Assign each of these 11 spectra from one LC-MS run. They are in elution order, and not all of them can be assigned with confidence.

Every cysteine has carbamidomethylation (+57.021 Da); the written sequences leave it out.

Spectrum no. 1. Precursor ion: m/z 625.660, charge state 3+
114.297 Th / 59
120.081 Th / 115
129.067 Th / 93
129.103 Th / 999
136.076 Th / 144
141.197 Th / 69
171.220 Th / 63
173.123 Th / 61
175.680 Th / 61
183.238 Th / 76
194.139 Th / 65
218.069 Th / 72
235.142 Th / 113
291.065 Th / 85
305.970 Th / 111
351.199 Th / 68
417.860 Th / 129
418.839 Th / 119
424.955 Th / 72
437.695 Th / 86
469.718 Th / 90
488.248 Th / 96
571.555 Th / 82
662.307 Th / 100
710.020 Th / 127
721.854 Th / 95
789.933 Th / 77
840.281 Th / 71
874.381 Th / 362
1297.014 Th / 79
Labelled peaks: y8 (874.38), y6 (662.31), y4 (488.25), y8²⁺ (437.70)
Peptide: KMTEVVLKAPDSSPESR via the M+1 peak (confidence 0.60)
Precursor neutral mass: 1873.958 Da (M+1 peak)

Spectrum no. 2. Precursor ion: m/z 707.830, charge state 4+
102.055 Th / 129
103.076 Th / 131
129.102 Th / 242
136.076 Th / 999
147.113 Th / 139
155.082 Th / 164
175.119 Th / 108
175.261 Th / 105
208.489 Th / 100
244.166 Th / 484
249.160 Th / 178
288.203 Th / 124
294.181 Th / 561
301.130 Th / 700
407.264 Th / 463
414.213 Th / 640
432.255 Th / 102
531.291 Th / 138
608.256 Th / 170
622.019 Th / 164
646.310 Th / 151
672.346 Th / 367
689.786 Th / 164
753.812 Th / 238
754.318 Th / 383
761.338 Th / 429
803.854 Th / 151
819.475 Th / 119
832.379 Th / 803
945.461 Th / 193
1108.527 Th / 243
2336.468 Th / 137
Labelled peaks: Y immonium (136.08), y7 (832.38), y6 (761.34), b13²⁺ iso1 (754.32), y9 (1108.53), b13²⁺ (753.81), y8 (945.46), b11²⁺ (608.26), b12²⁺ (689.79), y5 (646.31), y4 (531.29), E immonium (102.06), y2 (288.20), y1 (175.12)
Peptide: THNTCKAEGSEYQVLYIADDNEIR via the M+2 peak (confidence 0.60); alternatively THNTCKAEGSEYQ(+0.98)VLYIADDNEIR via the M+1 peak (confidence 0.30)
Precursor neutral mass: 2827.291 Da (M+2 peak)

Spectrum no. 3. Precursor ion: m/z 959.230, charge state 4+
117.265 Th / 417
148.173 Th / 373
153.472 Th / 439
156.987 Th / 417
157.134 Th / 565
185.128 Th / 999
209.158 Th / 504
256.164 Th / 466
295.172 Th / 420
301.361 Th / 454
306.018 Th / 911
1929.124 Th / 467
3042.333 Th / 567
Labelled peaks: b2 (185.13), a2 (157.13), b3 (256.16)
Peptide: ALALDEAVSQSTQITEFHDKIEPM(+15.99)LETLENLSSR via the M+2 peak (confidence 0.40); alternatively ALALDEAVSQSTQITEFHDKIEPM(+15.99)LETLEN(+0.98)LSSR via the M+1 peak (confidence 0.10); alternatively ALALDEAVSQSTQITEFHDKIEP(+15.99)MLETLENLSSR via the M+2 peak (confidence 0.05)
Precursor neutral mass: 3832.891 Da (M+2 peak)

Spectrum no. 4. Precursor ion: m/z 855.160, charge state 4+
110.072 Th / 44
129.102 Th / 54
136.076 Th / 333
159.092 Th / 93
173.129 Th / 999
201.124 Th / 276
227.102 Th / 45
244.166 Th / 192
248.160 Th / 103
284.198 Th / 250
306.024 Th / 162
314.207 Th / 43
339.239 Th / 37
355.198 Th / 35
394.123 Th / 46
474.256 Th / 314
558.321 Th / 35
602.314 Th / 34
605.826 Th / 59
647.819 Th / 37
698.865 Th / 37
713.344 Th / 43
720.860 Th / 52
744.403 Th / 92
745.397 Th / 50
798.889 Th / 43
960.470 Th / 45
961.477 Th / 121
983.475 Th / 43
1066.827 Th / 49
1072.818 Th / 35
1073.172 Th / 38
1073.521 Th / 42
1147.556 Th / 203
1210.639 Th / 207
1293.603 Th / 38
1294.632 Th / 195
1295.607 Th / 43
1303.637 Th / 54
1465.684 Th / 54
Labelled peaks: a2 (173.13), Y immonium (136.08), y4 (474.26), b2 (201.12), y2 (248.16), y1-H2O (129.10), y12²⁺ (720.86), internal-YDD (394.12), internal-PE (227.10), H immonium (110.07), y17²⁺ (983.48), y5 (602.31)
Peptide: SLYDDVDTGEKNLPEDAIHTMIENLQPETK via the M+2 peak (confidence 0.35); alternatively SLYDDVDTGEKN(+0.98)LPEDAIHTMIENLQPETK via the M+1 peak (confidence 0.20)
Precursor neutral mass: 3416.611 Da (M+2 peak)

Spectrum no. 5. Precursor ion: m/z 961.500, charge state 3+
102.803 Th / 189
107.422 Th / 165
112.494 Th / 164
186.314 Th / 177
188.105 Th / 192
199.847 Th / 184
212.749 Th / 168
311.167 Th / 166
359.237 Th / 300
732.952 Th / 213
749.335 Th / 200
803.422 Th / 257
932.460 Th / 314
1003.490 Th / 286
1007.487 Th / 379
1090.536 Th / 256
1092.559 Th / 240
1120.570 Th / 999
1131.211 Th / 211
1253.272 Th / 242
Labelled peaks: b9 (1120.57), b8 (1007.49), y8 (932.46), y3 (359.24), y9 (1003.49), y7 (803.42), y10 (1090.54)
Peptide: SIIM(+15.99)RENFIPTIVNFSAEEISDAIR via the M+1 peak (confidence 0.85)
Precursor neutral mass: 2881.478 Da (M+1 peak) | Stretches of unproven order: S1-F8, P10-F15, E19-D22, A23-R25

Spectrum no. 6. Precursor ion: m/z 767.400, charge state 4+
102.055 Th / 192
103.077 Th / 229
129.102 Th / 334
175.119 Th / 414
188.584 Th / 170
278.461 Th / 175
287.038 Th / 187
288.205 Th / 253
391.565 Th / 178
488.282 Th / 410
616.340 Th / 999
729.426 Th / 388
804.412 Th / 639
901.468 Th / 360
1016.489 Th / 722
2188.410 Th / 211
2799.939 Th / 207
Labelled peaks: y5 (616.34), y9 (1016.49), b15²⁺ (804.41), y1 (175.12), y4 (488.28), y6 (729.43), y8 (901.47), y2 (288.21), E immonium (102.06)
Peptide: AKELISADLEHSLAELSELDGDIQEALR via the M+1 peak (confidence 0.90)
Precursor neutral mass: 3065.571 Da (M+1 peak) | Stretches of unproven order: A1-E15, L16-L19, G21-D22, E25-A26

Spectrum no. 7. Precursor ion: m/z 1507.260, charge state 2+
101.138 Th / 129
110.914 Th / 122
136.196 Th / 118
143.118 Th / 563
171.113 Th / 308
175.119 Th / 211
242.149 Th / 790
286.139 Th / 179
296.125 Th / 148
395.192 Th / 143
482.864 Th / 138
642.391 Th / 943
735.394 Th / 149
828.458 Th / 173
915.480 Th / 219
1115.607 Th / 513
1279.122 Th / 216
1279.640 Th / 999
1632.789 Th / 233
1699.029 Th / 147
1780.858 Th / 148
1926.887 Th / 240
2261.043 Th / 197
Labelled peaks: y5 (642.39), b3 (242.15), a2 (143.12), y10 (1115.61), b2 (171.11), y16 (1926.89), y14 (1632.79), y8 (915.48), y22²⁺ (1279.12), y1 (175.12), internal-AVD (286.14), y7 (828.46), b8-H2O (735.39)
Peptide: GIAVDPTVGYLFFSDWESLSGEPKLER via the M+1 peak (confidence 0.90)
Precursor neutral mass: 3012.505 Da (M+1 peak) | Stretches of unproven order: G1-I2, V4-D5, P6-L11, S14-E17, S18-L19, G21-E22, P23-E26

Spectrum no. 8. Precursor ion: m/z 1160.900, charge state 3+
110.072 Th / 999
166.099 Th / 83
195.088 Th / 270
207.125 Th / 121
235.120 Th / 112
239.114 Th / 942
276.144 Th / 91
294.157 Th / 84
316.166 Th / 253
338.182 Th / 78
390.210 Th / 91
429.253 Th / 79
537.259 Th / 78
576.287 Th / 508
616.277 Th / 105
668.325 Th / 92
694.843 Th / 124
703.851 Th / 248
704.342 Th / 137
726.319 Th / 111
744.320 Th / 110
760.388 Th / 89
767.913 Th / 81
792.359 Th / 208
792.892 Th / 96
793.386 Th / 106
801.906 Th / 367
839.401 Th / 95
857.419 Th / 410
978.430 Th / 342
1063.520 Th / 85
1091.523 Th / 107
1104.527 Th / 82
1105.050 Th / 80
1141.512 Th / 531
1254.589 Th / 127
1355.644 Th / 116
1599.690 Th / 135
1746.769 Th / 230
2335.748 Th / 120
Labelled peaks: H immonium (110.07), b2 (239.11), y8 (1141.51), y4 (576.29), b8 (857.42), b15-H2O²⁺ (801.91), y7 (978.43), internal-PFA (316.17), b13²⁺ (703.85), y13 (1746.77), y6 (792.36), y12 (1599.69), y9 (1254.59), b13-H2O²⁺ (694.84), internal-PH-CO (207.13), y10 (1355.64), internal-PH (235.12), b7-H2O (726.32), b7 (744.32), b10 (1091.52), b5 (616.28), b8-H2O (839.40), b12²⁺ (668.33), y3 (390.21), b14²⁺ (760.39), b20-H2O²⁺ (1104.53), internal-PFAI (429.25), b3 (338.18), b10-H2O²⁺ (537.26)
Peptide: HTVYDGALPHPFAITIFEDTIYWTDWNTR via the M+1 peak (confidence 0.99)
Precursor neutral mass: 3479.678 Da (M+1 peak) | Stretches of unproven order: H1-T2, Y4-D5, G6-A7, P9-H10, P11-F12, T15-I16, E18-D19, T24-D25, N27-R29

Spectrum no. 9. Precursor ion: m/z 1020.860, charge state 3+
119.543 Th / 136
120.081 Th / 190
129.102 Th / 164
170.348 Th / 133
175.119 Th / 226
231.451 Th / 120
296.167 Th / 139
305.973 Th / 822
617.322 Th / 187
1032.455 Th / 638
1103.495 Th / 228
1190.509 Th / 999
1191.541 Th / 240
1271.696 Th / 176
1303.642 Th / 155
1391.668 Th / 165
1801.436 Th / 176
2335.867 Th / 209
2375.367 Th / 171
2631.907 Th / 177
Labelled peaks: y11 (1190.51), y9 (1032.46), y10 (1103.50), y1 (175.12), F immonium (120.08), y5 (617.32), b12 (1271.70)
Peptide: EALGGINELKVFVDLASISAGENDIDVDR via the M+1 peak (confidence 0.60)
Precursor neutral mass: 3059.558 Da (M+1 peak)

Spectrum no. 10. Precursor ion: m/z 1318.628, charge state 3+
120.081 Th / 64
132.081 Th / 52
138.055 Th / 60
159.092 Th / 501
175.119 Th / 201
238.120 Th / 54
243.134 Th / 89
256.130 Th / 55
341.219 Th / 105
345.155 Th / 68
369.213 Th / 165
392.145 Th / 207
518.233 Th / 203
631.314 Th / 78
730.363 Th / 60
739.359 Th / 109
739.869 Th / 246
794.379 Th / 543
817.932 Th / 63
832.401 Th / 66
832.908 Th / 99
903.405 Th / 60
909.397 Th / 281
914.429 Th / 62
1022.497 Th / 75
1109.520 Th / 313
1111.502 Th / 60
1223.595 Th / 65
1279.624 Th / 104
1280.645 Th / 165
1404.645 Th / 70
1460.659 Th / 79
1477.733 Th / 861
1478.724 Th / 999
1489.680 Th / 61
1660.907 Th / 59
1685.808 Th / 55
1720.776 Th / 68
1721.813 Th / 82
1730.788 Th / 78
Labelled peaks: y13 iso1 (1478.72), y13 (1477.73), y6 (794.38), W immonium (159.09), y9 (1109.52), y7 (909.40), internal-FED (392.15), y4 (518.23), y1 (175.12), internal-PTGL (369.21), y13²⁺ (739.36), internal-NIL (341.22), y11 (1279.62), y14²⁺ iso1 (832.91), b2 (243.13), y5 (631.31), y8 (1022.50), internal-SAW (345.16), y14²⁺ (832.40), F immonium (120.08), y13-H2O²⁺ (730.36), internal-PTG (256.13), internal-PTG-H2O (238.12)
Peptide: IESAWMN(+0.98)GEDRNILVFEDLGWPTGLSIDYLNNDR (confidence 0.60); alternatively IESAWMNGEDRNILVFEDLGWPTGLSIDYLNNDR via the M+1 peak (confidence 0.15); alternatively IESAWMNGEDRN(+0.98)ILVFEDLGWPTGLSIDYLNNDR (confidence 0.15)
Precursor neutral mass: 3952.862 Da

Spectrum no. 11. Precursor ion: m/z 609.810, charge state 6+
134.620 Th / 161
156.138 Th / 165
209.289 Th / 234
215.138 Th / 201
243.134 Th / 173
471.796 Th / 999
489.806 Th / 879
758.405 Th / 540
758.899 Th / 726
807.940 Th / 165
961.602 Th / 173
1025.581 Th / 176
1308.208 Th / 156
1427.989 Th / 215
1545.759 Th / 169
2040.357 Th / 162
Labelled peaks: y13²⁺ (758.41), a2 (215.14), y8 (1025.58), b2 (243.13), y14²⁺ (807.94)
Peptide: IEPSSSHVAEGQTLDLNCVVPGQAHAQVTWHKR via the M+2 peak (confidence 0.55)
Precursor neutral mass: 3652.816 Da (M+2 peak)

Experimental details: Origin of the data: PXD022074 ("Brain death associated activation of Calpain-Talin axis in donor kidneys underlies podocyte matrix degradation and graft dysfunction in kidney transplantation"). This sample is of Homo sapiens origin. The study asks whether proteolytic degradation of podocyte cytoskeletal proteins in kidneys donated after brain death relates to post-transplant graft dysfunction. Pooled donor kidney biopsies from suboptimal and good outcome groups were separated by SDS-PAGE, and gel lanes were cut into slices for protein topography and migration analysis (PROTOMAP). Each pool was run in two aliquot lanes. Recorded for this sample: run type: fraction series; material: kidney cortex biopsy, pooled; fraction: gel slice 01. Proteins were proteolysed with trypsin. What were the spectra measured on? Q Exactive HF.